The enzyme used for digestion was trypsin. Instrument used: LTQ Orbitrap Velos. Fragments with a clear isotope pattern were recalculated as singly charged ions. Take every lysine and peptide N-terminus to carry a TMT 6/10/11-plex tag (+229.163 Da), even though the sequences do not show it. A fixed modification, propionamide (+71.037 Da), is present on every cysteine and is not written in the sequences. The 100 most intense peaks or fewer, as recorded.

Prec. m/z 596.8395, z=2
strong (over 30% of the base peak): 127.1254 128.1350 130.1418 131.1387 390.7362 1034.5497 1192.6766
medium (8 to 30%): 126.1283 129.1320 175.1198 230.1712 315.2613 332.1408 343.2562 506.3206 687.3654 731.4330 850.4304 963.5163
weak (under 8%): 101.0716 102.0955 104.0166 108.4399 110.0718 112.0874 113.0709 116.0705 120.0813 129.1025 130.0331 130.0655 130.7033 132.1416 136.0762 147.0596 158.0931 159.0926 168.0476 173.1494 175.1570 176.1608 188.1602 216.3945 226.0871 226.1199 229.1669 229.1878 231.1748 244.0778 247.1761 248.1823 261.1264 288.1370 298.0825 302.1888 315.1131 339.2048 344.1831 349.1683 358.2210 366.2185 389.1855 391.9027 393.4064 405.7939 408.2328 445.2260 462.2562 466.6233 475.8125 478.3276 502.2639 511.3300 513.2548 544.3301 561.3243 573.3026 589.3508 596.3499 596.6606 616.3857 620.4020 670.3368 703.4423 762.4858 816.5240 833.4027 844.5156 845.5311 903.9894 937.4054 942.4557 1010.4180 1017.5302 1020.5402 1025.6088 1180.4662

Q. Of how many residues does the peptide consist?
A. Residue count: 7.

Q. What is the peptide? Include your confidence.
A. LYPQICR (confident)

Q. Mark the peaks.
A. 131.1387: reporter ion; 1192.6766: p; 128.1350: reporter ion; 130.1418: reporter ion; 127.1254: reporter ion; 230.1712: intact tag; 506.3206: b2; 126.1283: reporter ion; 687.3654: y5; 731.4330: b4; 343.2562: b1; 129.1320: reporter ion; 850.4304: y6; 175.1198: y1; 315.2613: a1; 332.1408: y2-NH3; 670.3368: y5-NH3; 136.0762: imm(Y); 339.2048: internal-PQI; 816.5240: a5; 844.5156: b5; 478.3276: a2; 158.0931: y1-NH3; 112.0874: imm(R-NH3); 703.4423: a4; 349.1683: y2; 445.2260: y3-NH3; 132.1416: reporter ion isotope; 389.1855: internal-YPQ; 833.4027: y6-NH3; 513.2548: internal-PQIC; 344.1831: y5++; 231.1748: intact tag isotope; 101.0716: imm(Q); 462.2562: y3